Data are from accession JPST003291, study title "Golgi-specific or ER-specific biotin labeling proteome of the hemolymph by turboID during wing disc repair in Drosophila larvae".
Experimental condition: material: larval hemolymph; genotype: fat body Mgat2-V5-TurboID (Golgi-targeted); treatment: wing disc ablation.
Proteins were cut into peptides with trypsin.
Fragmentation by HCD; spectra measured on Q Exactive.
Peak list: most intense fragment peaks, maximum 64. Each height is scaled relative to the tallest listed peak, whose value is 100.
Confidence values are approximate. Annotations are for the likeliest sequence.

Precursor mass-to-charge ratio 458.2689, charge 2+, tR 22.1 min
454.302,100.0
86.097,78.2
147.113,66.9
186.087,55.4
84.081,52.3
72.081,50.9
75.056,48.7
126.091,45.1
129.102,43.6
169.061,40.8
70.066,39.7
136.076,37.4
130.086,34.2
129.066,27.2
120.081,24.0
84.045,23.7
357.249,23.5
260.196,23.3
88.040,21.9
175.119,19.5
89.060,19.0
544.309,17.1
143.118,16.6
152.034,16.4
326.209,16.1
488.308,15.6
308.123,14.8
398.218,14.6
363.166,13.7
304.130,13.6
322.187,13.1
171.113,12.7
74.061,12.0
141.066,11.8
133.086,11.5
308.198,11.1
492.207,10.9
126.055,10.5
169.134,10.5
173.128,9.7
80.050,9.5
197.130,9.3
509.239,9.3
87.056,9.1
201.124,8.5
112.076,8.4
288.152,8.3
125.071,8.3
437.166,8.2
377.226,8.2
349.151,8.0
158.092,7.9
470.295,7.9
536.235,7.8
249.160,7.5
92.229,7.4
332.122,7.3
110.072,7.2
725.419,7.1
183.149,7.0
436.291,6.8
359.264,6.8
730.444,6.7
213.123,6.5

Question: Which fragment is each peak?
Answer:
70.066: P immonium
84.045: Q-NH3 immonium
84.081: K-NH3 immonium
86.097: L/I immonium
129.102: y1-H2O
130.086: y1-NH3
136.076: Y immonium
147.113: y1
158.092: a2
169.061: b2-NH3
186.087: b2
260.196: y2
308.198: LPP internal
332.122: b3-NH3
349.151: b3
357.249: y3
436.291: y4-H2O
454.302: y4
730.444: y6

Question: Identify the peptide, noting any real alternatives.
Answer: GQYLPPIK [0.99]

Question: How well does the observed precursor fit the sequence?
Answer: The computed m/z is 458.2686; the error is therefore +0.8 ppm.